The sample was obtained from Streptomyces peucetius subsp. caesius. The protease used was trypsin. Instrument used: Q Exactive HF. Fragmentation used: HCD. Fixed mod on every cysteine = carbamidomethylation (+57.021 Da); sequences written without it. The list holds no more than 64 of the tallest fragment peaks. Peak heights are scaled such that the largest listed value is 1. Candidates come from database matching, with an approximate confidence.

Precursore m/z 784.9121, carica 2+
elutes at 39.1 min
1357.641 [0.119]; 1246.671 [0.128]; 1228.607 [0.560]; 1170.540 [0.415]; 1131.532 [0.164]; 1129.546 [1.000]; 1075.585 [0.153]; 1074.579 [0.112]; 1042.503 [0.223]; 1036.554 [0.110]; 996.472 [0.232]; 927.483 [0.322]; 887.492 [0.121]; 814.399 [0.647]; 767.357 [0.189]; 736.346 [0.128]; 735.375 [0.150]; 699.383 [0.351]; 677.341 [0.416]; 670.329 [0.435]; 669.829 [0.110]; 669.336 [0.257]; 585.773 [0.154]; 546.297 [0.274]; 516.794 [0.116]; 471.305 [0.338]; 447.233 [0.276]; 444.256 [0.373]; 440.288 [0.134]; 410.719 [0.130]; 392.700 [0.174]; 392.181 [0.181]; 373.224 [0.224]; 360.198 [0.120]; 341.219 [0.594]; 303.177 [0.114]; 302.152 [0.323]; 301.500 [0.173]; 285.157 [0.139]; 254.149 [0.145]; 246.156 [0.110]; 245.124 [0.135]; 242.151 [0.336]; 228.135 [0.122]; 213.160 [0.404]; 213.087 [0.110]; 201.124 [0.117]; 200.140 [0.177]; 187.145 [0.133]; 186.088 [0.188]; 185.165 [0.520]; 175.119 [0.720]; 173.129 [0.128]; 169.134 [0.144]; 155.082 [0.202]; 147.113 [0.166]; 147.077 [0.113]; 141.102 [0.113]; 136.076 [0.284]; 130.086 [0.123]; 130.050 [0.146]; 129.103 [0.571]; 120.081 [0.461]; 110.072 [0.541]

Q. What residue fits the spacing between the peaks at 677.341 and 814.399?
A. Gap 137.058: histidine (H), residue mass 137.059.

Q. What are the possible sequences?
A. VLQVSDIHMVSGQR (0.90)

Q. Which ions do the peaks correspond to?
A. y10 1129.55, y1 175.12, y7 814.40, b3 341.22, y11 1228.61, imm H 110.07, a2 185.17, y12-NH3++ 670.33, y6 677.34, b2 213.16, LQ internal 242.15, y8 927.48, y4 447.23, y5 546.30, y9 1042.50, GQ internal 186.09, QV-CO internal 200.14, y13++ 735.38, b4 440.29, QV internal 228.14, y3 360.20, y2 303.18, y12-H2O++ 669.83